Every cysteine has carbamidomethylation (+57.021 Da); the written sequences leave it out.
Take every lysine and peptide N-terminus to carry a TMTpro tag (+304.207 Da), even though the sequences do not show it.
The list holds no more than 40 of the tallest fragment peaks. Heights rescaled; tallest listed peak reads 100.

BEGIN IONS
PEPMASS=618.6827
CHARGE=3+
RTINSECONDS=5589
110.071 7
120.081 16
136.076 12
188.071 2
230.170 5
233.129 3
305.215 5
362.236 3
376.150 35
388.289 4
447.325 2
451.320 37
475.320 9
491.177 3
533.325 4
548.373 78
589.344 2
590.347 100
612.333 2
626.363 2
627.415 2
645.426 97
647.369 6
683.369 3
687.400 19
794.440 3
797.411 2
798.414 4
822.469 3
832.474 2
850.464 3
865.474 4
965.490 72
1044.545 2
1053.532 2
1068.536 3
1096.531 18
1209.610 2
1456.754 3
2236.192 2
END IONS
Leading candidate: GLDPYN(+0.98)MLPPK (prob. 0.99)
Chemical formula: C73[13C]14H138N14[15N]4O23S | Monoisotopic mass: 1853.0254 Da | Share of listed intensity explained: 86% | Bonds covered: 10 of 10 | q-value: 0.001
Peaks accounted for: y1 at 451.320 | y2 at 548.373 | y3 at 645.426 | b1 at 362.236 | b2 at 475.320 | b3 at 590.347 | b4 at 687.400 | b5 at 850.464 | b6 at 965.490 | b7 at 1096.531 | b8 at 1209.610 | y3-H2O at 627.415 | a2 at 447.325 | a5 at 822.469 | a7 at 1068.536 | internal DPY at 376.150 | internal DPYN(+0.98) at 491.177 | imm(Y) at 136.076 | intact tag at 305.215

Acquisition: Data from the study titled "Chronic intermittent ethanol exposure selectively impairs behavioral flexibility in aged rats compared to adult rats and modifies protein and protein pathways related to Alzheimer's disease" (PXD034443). Biological source: Rattus norvegicus. The proteins were cleaved with trypsin. The data come from Q Exactive HF.